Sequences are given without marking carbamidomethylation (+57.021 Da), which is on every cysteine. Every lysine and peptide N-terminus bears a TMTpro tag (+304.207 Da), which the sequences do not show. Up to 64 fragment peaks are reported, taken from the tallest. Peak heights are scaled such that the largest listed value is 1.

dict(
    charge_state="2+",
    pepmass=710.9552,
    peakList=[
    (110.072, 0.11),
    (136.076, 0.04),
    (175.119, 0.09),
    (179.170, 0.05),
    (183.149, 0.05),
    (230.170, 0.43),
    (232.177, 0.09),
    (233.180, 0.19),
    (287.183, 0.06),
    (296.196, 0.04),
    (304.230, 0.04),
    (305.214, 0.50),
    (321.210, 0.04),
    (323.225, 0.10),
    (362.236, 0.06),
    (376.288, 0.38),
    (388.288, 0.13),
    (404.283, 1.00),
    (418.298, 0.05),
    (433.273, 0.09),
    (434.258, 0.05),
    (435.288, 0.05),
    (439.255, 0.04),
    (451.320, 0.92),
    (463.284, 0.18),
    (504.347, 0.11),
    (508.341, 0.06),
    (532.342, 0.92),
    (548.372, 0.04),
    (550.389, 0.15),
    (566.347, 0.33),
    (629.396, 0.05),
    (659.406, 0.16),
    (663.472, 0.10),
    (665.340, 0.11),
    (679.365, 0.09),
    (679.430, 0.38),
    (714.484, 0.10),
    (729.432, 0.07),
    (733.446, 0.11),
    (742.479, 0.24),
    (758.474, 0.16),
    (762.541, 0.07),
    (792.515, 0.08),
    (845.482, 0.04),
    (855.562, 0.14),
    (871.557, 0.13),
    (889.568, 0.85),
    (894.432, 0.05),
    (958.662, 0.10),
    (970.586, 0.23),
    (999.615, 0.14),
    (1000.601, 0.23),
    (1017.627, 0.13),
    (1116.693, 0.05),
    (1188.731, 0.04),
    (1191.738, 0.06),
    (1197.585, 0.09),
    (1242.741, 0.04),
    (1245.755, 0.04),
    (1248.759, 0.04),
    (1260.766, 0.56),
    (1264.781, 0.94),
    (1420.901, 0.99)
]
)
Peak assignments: b1 404.28, p 1420.90, y1 451.32, b2 532.34, y5 889.57, cleaved tag 305.21, a1 376.29, y3 679.43, y2 566.35, b4 742.48, b6 970.59, y6-NH3 1000.60, y6-H2O 999.62, b5 855.56, y6 1017.63, y5-H2O 871.56, a2 504.35, a4 714.48, y4 792.52, b3 629.40, int(PILD) 439.26
Peptide call: VQPILDK (confidence 50%); else VQPLLDK (confidence 50%)
The I/L forms fit the peaks equally well.
Neutral mass: 1419.896 Da

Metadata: Sample: Python bivittatus. Conditions of this sample: material: heart ventricle tissue; mixed: pooled feeding timepoints (TMT multiplex). Digestion was done with trypsin. Which instrument? Q Exactive HF-X. Fragment peaks have been charge-reduced to 1+ wherever their charge could be determined.